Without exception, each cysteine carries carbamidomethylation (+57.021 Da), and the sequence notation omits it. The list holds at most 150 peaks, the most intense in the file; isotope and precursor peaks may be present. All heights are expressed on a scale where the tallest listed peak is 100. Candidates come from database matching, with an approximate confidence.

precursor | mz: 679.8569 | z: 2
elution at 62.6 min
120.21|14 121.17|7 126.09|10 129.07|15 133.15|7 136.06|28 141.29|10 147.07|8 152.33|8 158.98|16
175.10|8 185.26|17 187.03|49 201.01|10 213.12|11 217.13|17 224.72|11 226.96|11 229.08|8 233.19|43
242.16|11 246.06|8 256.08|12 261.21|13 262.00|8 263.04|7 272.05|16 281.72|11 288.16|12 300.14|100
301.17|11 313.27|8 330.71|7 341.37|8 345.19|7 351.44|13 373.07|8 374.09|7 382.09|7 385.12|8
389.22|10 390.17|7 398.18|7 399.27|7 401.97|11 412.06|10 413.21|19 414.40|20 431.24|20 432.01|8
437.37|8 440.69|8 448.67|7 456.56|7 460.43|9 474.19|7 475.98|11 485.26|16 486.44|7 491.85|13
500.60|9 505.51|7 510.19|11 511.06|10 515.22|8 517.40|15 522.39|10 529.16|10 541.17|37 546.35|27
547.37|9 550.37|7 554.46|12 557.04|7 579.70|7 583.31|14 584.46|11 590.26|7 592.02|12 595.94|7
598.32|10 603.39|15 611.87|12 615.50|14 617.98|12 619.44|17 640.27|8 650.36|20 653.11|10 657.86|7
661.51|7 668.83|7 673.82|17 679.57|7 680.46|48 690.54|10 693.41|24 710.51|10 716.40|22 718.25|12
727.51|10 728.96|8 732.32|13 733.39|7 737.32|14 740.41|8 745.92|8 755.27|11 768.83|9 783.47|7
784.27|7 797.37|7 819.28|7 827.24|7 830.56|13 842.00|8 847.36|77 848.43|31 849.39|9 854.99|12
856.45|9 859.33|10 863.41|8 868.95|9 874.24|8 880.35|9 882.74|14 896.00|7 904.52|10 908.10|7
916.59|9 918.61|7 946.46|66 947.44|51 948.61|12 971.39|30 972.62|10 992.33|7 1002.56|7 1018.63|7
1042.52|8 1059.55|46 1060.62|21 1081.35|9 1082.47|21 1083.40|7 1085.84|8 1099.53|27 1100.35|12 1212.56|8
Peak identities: y1+ +K (147.07); y3+ +EI (389.22); y5+ +ET (619.44); y6+ +V (718.25); y8+ +DL (946.46); y9+ +L (1059.55); b2+ +SP (185.26); b3+ +N(deam) (300.14); b4+ +L (413.21); b7+ +DLV (740.41); b10+ +ETE (1099.53); b11+ +I (1212.56); y1-H2O+ (129.07); y2-H2O+ (242.16); y9-NH3+ (1042.52); b5-H2O+ (510.19); b10-NH3+ (1082.47); a3+ (272.05); a4+ (385.12); y8+ M+1 (947.44); y9+ M+1 (1060.62); b10-NH3+ M+1 (1083.40); b10+ M+1 (1100.35)
Peptide call: SPN(deam)LDLVETEIK (very likely, 90%); DALLVDNTGVWR (long shot, 5%)
Mods: deamidation on N3; Chemical formula: C59H99N13O23; Theoretical neutral mass: 1357.6977 Da; Precursor error: +1.2 ppm; Matched intensity: 25%; Backbone bonds with an ion: 8 of 11; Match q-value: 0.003; From protein: Rab3 GTPase-activating protein non-catalytic subunit (RAB3GAP2, Q9H2M9); Protein positions: 568-579; Precursor neutral mass: 1357.699 Da

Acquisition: Species of origin: Homo sapiens. The sample: strain: HEK293T; material: cells; treatment: biotin; extract: streptavidin pull-down of biotinylated proteins. Proteolysis was carried out with trypsin. Acquisition: HCD on Orbitrap Fusion. Fragment masses are of low resolution, good to about 0.5 m/z.